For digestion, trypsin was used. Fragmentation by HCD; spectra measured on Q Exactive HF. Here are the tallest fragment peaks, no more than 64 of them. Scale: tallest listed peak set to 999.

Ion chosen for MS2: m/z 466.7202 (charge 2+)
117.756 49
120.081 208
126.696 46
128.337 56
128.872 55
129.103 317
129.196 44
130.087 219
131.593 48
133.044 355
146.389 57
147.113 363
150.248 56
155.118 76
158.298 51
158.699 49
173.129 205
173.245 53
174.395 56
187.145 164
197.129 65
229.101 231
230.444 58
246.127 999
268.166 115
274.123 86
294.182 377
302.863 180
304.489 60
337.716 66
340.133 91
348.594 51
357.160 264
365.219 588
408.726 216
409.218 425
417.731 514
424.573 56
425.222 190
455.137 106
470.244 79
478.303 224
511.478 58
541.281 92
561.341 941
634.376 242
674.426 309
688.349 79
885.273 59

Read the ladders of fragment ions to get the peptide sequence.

The 2+ precursor ion, m/z 466.7202, has neutral mass 931.426 Da.

We read the y series from the C-terminus, starting from water plus a proton (19.018):
y1 147.113: +128.095 = K
y2 294.182: +147.069 = F
y3 365.219: +71.037 = A
y4 478.303: +113.084 = L/I
Remainder from the last y ion to MH+: 454.13 = a gap, not read here

b series | from N-terminus | start H+ (1.007):
b2 274.123: +273.116 = a gap that may be C(+57.02) + L/I, or S + W (this step gives no order)
b3 455.137: +181.014 = T(+79.97)

Putting the steps together: (273.116 Da)T[Phospho]LAFK. This is not a full sequence. L stands for leucine or isoleucine, which have the same mass.

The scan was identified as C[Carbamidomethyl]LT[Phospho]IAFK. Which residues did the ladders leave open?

The gap of 273.116 is C[Carbamidomethyl]L, calculated 273.115.
Total: 931.424 Da calculated, 931.426 Da from the precursor.

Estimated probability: 99%
Marked peaks: 120.08 = imm(F); 129.10 = y1-18; 130.09 = y1-17; 133.04 = a1; 147.11 = y1; 246.13 = a2; 274.12 = b2; 294.18 = y2; 337.72 = y6-98^2; 357.16 = b3-98; 365.22 = y3; 417.73 = precursor-98^2; 455.14 = b3; 470.24 = b4-98; 478.30 = y4; 541.28 = b5-98; 561.34 = y5-98; 674.43 = y6-98; 688.35 = b6-98